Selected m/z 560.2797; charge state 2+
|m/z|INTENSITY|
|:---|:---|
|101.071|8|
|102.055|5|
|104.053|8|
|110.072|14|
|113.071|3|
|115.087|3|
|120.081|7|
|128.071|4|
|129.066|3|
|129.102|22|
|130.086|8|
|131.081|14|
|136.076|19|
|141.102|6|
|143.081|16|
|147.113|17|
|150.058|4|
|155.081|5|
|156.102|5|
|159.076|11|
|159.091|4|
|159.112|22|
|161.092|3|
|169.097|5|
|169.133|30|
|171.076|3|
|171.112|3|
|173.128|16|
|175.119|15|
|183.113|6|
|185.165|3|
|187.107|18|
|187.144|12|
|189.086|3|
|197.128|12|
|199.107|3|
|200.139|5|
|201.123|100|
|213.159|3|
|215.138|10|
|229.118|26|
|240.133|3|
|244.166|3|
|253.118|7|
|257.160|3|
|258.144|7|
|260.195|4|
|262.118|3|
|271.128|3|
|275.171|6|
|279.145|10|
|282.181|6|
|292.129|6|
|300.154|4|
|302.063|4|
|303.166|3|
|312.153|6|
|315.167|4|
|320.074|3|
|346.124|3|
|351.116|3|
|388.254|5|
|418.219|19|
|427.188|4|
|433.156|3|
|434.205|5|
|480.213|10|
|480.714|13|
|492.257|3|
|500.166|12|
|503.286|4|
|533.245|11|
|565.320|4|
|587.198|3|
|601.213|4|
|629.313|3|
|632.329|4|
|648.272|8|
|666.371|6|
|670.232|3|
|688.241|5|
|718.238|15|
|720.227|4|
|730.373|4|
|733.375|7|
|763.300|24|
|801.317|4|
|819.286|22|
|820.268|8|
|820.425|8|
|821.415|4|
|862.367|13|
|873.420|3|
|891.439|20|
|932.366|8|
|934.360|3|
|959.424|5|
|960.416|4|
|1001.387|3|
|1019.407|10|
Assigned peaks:
- immonium Q, 101.071
- immonium E, 102.055
- y1-H2O, 129.102
- y1-NH3, 130.086
- y1, 147.113
- a2, 201.123
- b2, 229.118
- y2-H2O, 257.160
- y2-NH3, 258.144
- y2, 275.171
- b3, 300.154
- TED internal, 346.124
- y3, 388.254
- STED internal, 433.156
- y4, 503.286
- y5, 632.329
- y6, 733.375
- y8-H2O, 873.420
- y8, 891.439
Match: DIASTEDLQK - high, 99%
Modifications: none
Chemical formula: C46H78N12O20
Calculated monoisotopic mass: 1118.5455 Da
Error: -0.6 ppm
Measured neutral mass: 1118.545 Da
Order not shown by the fragments: D1-I2

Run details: The sample derives from Drosophila melanogaster. The protease here was trypsin. Spectra from Q Exactive, fragmentation method HCD.